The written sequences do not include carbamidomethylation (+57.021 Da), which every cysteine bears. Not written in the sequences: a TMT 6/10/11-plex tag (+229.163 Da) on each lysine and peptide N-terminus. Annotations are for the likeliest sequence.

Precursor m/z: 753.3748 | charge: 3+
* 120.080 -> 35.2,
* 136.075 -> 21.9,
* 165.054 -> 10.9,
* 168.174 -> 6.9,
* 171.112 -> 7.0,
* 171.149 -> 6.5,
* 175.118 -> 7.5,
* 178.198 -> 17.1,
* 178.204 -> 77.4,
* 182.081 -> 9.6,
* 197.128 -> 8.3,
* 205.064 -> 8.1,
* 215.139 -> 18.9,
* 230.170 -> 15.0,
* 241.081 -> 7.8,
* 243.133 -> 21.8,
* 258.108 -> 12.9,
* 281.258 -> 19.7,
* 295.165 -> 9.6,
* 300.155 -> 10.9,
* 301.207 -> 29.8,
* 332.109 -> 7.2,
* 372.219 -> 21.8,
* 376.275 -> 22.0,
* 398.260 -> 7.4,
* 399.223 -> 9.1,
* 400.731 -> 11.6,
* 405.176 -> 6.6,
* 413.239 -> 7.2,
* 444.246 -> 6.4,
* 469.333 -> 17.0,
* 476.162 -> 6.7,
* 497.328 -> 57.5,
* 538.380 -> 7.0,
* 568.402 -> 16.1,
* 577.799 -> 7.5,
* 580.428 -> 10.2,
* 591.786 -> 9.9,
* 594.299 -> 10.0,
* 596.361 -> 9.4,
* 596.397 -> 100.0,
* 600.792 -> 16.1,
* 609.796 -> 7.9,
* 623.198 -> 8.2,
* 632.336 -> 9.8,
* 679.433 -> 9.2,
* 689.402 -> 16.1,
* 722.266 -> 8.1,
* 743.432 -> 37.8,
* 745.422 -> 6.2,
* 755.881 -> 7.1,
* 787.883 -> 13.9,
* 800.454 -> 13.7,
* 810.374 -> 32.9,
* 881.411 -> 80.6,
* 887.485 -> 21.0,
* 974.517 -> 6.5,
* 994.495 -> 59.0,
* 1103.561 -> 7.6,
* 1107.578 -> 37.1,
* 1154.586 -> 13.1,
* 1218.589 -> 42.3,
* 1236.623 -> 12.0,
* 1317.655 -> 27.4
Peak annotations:
182.081,y1 +Y
295.165,y2 +I
301.207,b1 +A
398.260,b2 +P
497.328,b3 +V
596.397,b4 +V
743.432,b5 +M[Oxidation]
800.454,b6 +G
887.485,b7 +S
974.517,b8 +S
1103.561,b9 +E
1218.589,b10 +D
1317.655,b11 +V
679.433,b5-CH4SO
1154.586,b10-CH4SO
469.333,a3
568.402,a4
332.109,internal SED
405.176,internal QEF
120.080,immonium F
136.075,immonium Y
230.170,cleaved tag
Ranking:
1) APVVM[Oxidation]GSSEDVQEFLEIY 99%
Molecular formula: C98[13C]4H157N20[15N]O34S
Monoisotopic mass: 2257.1027 Da
Error: -0.1 ppm
Share of listed intensity explained: 42%
Bond coverage: 13 of 17
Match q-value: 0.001
Taxon: Mus musculus
Neutral mass: 2257.103 Da
Termini: one end was not made by the enzyme

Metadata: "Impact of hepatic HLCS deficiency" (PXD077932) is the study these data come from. The sample was sourced from Mus musculus. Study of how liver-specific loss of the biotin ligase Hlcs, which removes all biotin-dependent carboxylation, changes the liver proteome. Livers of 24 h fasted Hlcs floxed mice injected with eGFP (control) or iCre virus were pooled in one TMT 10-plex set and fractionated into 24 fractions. Sample conditions: run type: fraction series; material: liver; genotype: Hlcs floxed; time: 24 h fasted; tmt mix: eGFP-injected control and iCre-injected Hlcs liver knockout; fraction: 17. enzyme=trypsin. For these measurements the instrument was Orbitrap Fusion Lumos and fragmentation was done by HCD.